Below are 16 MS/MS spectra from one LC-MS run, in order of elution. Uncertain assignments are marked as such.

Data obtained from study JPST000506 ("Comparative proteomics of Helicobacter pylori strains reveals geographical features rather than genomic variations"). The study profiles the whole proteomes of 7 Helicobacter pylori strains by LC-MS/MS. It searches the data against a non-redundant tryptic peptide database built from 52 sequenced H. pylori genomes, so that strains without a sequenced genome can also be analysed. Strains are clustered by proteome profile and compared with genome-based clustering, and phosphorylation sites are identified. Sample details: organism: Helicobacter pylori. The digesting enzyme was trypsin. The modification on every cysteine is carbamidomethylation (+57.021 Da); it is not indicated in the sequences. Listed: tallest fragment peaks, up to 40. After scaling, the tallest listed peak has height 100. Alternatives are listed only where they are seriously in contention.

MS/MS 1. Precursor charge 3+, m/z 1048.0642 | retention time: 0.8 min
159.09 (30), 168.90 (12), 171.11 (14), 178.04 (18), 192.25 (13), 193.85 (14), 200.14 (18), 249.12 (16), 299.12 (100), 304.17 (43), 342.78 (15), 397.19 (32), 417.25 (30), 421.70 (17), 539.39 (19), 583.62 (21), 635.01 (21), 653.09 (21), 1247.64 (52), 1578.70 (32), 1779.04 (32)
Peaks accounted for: none
ID: none found

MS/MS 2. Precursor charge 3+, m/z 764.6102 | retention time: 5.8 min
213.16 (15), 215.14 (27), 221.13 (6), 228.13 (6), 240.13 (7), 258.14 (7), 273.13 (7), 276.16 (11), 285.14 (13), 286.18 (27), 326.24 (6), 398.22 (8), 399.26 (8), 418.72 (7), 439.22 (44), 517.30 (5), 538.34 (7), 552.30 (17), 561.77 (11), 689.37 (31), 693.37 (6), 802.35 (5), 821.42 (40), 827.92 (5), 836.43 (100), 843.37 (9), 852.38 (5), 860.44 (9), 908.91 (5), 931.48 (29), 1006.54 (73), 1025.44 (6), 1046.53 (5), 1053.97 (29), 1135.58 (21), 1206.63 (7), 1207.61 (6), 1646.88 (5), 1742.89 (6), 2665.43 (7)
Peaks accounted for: none
ID: no reliable match

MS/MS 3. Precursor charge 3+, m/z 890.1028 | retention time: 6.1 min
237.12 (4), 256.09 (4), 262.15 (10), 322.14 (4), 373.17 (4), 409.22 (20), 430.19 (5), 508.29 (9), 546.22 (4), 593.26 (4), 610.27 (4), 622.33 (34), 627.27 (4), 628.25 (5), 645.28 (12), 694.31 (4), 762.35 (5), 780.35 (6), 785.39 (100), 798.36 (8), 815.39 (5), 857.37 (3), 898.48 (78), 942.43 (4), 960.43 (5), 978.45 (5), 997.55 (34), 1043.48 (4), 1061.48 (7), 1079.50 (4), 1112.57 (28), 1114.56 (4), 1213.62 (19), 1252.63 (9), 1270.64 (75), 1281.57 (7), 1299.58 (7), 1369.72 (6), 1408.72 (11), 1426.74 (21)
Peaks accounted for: none
ID: unidentified

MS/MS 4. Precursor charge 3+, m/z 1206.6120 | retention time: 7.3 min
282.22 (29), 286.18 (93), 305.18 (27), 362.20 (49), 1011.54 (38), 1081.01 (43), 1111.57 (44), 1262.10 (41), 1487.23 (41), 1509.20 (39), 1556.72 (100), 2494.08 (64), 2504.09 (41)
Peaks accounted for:
  305.18 y3
  362.20 y4
  1111.57 y11
  1556.72 y15
  1487.23 y29²⁺
ID: IISM[Oxidation]SPPSSGGTHLIQILNVMENADLSTLGYGASK (weak, 60%)

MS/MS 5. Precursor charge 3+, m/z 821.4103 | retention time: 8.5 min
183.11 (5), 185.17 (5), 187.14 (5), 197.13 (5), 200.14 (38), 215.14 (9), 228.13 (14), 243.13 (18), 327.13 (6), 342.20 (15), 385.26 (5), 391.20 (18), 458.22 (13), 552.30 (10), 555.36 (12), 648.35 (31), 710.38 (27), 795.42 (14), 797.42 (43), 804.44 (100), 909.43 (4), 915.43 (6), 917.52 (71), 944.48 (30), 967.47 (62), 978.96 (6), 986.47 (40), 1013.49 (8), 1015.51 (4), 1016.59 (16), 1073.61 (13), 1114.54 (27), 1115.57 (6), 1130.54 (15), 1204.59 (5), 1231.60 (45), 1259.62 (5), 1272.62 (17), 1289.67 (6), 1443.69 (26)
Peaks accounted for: none
ID: not identified
Part of the spectrum fits: NLYLAAETEALSAFGDGSVYLEK, charge 3, m/z 821.07; its peaks: b2 228.13, b3 391.20, y4 552.30, y7 795.42, y9 967.47, y10 1114.54

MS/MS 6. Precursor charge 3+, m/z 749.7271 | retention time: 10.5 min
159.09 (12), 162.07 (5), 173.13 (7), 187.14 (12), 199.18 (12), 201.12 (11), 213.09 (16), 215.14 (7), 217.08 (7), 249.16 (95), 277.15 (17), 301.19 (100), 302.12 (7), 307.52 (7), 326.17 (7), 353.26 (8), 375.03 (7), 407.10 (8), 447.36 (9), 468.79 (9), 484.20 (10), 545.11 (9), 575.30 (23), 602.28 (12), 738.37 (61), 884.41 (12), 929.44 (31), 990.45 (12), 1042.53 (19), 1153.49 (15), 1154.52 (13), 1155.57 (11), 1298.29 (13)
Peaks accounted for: none
ID: not identified

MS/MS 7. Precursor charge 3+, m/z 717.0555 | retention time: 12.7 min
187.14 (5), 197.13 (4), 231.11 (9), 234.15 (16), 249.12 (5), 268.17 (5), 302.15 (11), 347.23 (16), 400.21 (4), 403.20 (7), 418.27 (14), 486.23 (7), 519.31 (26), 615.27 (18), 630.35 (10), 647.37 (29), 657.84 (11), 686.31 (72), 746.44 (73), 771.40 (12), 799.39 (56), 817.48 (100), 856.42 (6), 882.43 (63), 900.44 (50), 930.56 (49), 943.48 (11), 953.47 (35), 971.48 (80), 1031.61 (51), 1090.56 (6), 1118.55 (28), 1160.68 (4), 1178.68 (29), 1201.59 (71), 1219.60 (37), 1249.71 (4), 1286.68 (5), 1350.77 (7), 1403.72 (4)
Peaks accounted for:
  817.48 y7
  930.56 y8
  1219.60 b11
  1201.59 b11-H2O
  657.84 b12-H2O²⁺
ID: KNEVTSFIDQGLLDLSITR (very weak, 30%)

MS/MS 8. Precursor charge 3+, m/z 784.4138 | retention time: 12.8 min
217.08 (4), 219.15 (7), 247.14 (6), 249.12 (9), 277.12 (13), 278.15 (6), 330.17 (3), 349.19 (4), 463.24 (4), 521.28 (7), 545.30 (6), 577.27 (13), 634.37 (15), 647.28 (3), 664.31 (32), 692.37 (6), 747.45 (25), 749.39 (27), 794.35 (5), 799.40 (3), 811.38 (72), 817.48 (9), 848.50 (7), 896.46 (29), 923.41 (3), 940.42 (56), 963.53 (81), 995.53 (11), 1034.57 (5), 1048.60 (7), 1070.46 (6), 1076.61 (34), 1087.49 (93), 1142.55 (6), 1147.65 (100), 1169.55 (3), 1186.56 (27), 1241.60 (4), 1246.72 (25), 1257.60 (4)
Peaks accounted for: none
ID: unidentified
Part of the spectrum fits: GVAANLEEDSVGVIVFGFGNNIK, charge 3, m/z 783.74; its peaks: y5 545.30, y6 692.37, y7 749.39, y8 896.46, y9 995.53, b13 1241.60

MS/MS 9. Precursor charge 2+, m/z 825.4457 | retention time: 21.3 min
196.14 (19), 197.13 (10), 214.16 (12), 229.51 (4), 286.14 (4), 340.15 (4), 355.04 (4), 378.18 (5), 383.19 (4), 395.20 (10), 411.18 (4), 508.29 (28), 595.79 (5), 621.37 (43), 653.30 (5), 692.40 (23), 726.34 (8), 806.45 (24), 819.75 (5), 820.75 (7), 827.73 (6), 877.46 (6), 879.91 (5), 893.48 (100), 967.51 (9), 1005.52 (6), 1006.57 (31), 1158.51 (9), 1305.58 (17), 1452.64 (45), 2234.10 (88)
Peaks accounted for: none
ID: no confident match

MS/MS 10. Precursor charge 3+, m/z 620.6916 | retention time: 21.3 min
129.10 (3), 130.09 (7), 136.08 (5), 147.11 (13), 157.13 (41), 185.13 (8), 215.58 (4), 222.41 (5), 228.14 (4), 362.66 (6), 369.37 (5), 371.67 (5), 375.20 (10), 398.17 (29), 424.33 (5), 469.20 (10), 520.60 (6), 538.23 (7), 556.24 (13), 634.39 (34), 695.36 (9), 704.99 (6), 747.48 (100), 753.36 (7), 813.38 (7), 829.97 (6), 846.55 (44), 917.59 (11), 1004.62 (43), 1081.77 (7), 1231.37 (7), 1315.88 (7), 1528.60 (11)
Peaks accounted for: none
ID: no confident match

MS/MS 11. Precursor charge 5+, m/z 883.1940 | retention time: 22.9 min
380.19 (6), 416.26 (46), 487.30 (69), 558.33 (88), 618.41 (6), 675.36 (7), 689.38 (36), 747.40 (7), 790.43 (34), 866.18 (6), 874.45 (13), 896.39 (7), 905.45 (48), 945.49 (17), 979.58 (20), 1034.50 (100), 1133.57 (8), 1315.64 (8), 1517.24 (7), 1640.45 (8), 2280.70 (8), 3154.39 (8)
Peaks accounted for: none
ID: not identified

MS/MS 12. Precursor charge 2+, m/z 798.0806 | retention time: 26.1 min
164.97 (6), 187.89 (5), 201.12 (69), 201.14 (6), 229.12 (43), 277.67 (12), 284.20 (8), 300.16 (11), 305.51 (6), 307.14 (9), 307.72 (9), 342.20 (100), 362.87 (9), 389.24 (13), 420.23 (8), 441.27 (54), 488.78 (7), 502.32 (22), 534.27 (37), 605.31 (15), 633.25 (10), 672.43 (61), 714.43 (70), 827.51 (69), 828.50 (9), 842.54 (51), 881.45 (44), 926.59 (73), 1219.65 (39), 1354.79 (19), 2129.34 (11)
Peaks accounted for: none
ID: unknown

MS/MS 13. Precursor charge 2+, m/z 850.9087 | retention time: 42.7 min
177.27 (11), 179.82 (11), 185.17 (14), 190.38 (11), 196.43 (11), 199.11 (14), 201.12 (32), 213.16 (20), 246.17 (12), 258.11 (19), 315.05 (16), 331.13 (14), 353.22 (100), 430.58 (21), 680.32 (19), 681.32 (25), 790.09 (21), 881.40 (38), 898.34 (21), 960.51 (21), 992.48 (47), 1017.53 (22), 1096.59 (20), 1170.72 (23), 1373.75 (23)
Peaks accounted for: none
ID: no reliable match

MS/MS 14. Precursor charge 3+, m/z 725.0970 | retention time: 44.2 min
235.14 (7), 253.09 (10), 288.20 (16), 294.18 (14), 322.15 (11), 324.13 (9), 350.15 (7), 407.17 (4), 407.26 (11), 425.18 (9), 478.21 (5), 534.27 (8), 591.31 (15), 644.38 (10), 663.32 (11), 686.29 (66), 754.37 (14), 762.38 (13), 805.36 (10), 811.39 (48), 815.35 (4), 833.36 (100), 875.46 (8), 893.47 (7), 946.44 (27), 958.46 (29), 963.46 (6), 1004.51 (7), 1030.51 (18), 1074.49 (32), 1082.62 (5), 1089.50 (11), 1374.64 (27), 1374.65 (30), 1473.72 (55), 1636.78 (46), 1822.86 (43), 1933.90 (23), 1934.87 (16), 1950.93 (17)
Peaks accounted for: none
ID: not identified
Part of the spectrum fits: DHATFNFLQWYVSEQHEEEVLFK, charge 4, m/z 724.85; its peaks: b2 253.09, y2 294.18, b3 324.13, y3 407.26, b4 425.18, b6 686.29, b7 833.36, y7 893.47, b8 946.44, b9 1074.49, y11 1374.65, y12 1473.72, y13 1636.78, y14 1822.86, y15 1950.93

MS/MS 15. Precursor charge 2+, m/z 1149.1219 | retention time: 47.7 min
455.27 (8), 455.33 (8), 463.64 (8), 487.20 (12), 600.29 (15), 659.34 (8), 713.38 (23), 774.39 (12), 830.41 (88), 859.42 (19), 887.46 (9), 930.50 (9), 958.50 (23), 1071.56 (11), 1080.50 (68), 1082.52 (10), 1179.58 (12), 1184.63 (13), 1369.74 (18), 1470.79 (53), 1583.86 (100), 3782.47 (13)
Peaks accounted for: none
ID: no confident match
Part of the spectrum fits: EELDLIITNALIVDYTGIYK, charge 2, m/z 1148.62; its peaks: b4 487.20, b5 600.29, b6 713.38, y7 859.42, y12 1369.74, y13 1470.79, y14 1583.86

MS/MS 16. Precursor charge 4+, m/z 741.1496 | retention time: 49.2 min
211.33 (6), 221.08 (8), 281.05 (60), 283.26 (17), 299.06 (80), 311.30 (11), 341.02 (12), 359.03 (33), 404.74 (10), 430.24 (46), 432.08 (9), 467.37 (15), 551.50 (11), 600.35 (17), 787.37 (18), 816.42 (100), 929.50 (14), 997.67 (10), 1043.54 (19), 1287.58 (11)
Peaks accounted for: none
ID: no reliable match